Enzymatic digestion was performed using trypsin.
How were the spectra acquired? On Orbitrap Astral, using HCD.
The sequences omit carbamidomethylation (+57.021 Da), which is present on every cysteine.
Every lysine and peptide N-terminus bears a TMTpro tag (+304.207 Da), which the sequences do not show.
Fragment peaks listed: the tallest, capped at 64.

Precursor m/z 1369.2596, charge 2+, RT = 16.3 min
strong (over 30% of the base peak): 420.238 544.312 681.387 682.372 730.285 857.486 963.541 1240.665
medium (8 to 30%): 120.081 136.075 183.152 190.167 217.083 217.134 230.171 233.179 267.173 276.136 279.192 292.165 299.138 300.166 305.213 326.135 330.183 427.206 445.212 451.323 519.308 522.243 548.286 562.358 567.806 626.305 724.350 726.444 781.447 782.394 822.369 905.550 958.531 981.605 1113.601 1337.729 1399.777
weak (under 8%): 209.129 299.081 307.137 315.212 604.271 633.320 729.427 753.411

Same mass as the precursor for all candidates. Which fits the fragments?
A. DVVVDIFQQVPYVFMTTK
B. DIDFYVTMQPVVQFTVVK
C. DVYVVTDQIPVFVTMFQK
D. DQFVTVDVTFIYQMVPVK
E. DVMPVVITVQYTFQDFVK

DVYVVTDQIPVFVTMFQK, choice C. Matches (b and y ions) = 3 for A, 2 for B, 9 for C, 2 for D and 3 for E.

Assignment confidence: almost certain, 99%
Peak annotations:
m/z 120.08: imm F
m/z 136.08: imm Y
m/z 305.21: tag ion
m/z 420.24: b1
m/z 451.32: y1
m/z 519.31: b2
m/z 544.31: int. PVFVT
m/z 562.36: y2-17
m/z 682.37: b3
m/z 726.44: y3
m/z 781.45: b4
m/z 857.49: y4
m/z 958.53: y5
m/z 963.54: b6-18
m/z 1337.73: b9